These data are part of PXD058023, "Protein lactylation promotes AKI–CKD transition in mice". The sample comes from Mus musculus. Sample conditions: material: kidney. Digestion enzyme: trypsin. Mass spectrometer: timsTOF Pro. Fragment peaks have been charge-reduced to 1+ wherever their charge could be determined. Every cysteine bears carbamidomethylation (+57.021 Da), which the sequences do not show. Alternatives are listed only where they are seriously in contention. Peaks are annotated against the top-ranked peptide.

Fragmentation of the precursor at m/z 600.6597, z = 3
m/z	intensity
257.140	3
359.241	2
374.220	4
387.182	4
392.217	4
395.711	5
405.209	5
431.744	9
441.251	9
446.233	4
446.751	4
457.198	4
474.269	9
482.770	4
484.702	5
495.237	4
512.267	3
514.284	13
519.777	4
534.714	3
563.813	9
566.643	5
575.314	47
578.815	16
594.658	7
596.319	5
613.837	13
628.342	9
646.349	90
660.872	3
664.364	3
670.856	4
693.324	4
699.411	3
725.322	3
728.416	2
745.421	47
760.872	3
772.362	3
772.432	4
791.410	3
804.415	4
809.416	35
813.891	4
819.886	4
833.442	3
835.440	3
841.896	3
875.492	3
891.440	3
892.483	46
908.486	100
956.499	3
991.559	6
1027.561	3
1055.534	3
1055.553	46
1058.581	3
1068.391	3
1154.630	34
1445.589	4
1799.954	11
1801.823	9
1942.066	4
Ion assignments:
| m/z | ion |
|---|---|
| 359.241 | y3 +AIR |
| 474.269 | y4 +D |
| 575.314 | y5 +T |
| 646.349 | y6 +A |
| 745.421 | y7 +V |
| 892.483 | y8 +F |
| 446.751 | y8(2+) |
| 991.559 | y9 +V |
| 660.872 | y11(2+) +DK[+86.0368] |
| 809.416 | b6 |
| 405.209 | b6(2+) |
| 908.486 | b7 +V |
| 1055.553 | b8 +F |
| 1154.630 | b9 +V |
| 628.342 | y6-H2O |
| 772.432 | y13-H2O(2+) |
| 791.410 | b6-H2O |
| 446.233 | b7-NH3(2+) |
| 519.777 | b8-NH3(2+) |
| 804.415 | b14-H2O(2+) |
| 1027.561 | a8 |
| 594.658 | parent-H2O(3+) |
Candidates, best first:
1) THQLDK[+86.0368]VFVATDAIR (confidence 90%)
Formula: C80H130N22O25; Theoretical neutral mass: 1798.9577 Da; Error: -0.3 ppm; Explained intensity: 71%; Bond coverage: 8 of 14; Source protein: GDP-fucose protein O-fucosyltransferase 2 (Pofut2, Q8VHI3); Residues: 322-336; Organism: Mus musculus; Observed mass: 1798.957 Da; Stretches of unproven order: T1-L4, D5-K6, A13-R15